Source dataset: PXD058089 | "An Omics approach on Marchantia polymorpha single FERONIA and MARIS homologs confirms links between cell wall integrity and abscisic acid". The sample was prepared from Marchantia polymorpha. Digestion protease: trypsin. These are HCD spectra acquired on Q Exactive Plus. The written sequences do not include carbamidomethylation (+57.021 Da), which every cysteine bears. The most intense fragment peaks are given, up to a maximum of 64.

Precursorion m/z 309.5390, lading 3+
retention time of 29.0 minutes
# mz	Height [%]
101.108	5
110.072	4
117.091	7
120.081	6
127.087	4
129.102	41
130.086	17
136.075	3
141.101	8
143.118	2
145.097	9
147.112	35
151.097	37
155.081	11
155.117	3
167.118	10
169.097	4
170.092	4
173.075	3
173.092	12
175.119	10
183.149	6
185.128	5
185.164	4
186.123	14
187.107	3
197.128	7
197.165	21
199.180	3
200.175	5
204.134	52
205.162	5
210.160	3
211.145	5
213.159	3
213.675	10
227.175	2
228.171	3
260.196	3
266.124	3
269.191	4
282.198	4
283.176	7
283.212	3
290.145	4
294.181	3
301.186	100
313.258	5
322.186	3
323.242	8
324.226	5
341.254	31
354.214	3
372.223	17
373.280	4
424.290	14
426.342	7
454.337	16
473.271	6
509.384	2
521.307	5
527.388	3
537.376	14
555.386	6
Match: KVLITAPGK
Estimated confidence: 0.99
Calculated monoisotopic mass: 925.5961 Da
Precursor mass error: -0.9 ppm
Share of listed intensity explained: 77%
Source protein: Glyceraldehyde-3-phosphate dehydrogenase (AXG93_4577s1050, A0A176W4W7)
Location: 185-193
Organism: Marchantia polymorpha
Neutral mass: 925.595 Da
Residues whose order the peaks leave open: K1-V2
What each peak is:
  301.19 y3
  204.13 y2
  129.10 y1-H2O
  151.10 y3 2+
  147.11 y1
  341.25 b3
  130.09 y1-NH3
  372.22 y4
  454.34 b4
  186.12 y2-H2O
  537.38 b5-H2O
  173.09 internal-TA
  155.08 internal-PG
  145.10 internal-TA-CO
  323.24 b3-H2O
  141.10 internal-AP-CO
  283.18 y3-H2O
  426.34 a4
  555.39 b5
  473.27 y5
  101.11 a1
  313.26 a3
  211.15 b2-NH3
  324.23 b3-NH3
  200.18 a2
  169.10 internal-AP
  127.09 internal-PG-CO
  269.19 b5-H2O 2+
  185.16 internal-VL-CO
  187.11 y2-NH3
  210.16 b2-H2O
  213.16 internal-VL
  228.17 b2
  354.21 y4-H2O
  199.18 internal-LI-CO
  527.39 a5
  227.18 internal-LI